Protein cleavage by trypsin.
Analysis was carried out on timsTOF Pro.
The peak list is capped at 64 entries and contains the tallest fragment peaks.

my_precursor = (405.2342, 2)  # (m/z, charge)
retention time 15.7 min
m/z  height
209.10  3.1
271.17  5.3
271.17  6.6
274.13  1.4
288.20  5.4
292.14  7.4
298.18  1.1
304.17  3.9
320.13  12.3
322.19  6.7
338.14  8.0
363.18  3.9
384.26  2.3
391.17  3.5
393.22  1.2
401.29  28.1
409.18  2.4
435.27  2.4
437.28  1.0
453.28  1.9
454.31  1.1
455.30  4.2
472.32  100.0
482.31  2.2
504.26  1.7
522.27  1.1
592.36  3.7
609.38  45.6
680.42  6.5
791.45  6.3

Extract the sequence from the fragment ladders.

For the precursor at m/z 405.2342 in charge state 2+, the neutral mass is 808.454 Da.

The y series goes from the C-terminus, and its starting value is water plus a proton (19.018):
y2 288.20: +269.18 = a gap that could be L/I + R
y3 401.29: +113.09 = L/I
y4 472.32: +71.03 = A
y5 609.38: +137.06 = H
y6 680.42: +71.04 = A
Last y ion to MH+: 129.04 = E

The b-ion series, read from the N-terminus, with a start of 1.007 (one proton):
b ion 338.14: +337.13 = a gap that this step does not resolve
b ion 409.18: +71.04 = A
b ion 522.27: +113.09 = L/I
Mass difference, last b ion to MH+ minus H2O: 269.18 = a gap that could be L/I + R

These singly charged ions give only part of the sequence: EAHAL[gap 269.18]. L is written for L/I.

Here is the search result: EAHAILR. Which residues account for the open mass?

Gap 269.18 -> LR (269.185)
The peptide's calculated mass is 808.456 Da.

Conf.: very likely
Labelled peaks:
y_2-NH3 271.17
y_2 288.20
b_3-H2O 320.13
internal HAI 322.19
b_3 338.14
y_3-NH3 384.26
b_4-H2O 391.17
internal AHAI 393.22
y_3 401.29
b_4 409.18
internal HAIL 435.27
y_4-H2O 454.31
y_4-NH3 455.30
y_4 472.32
b_5-H2O 504.26
b_5 522.27
y_5-NH3 592.36
y_5 609.38
y_6 680.42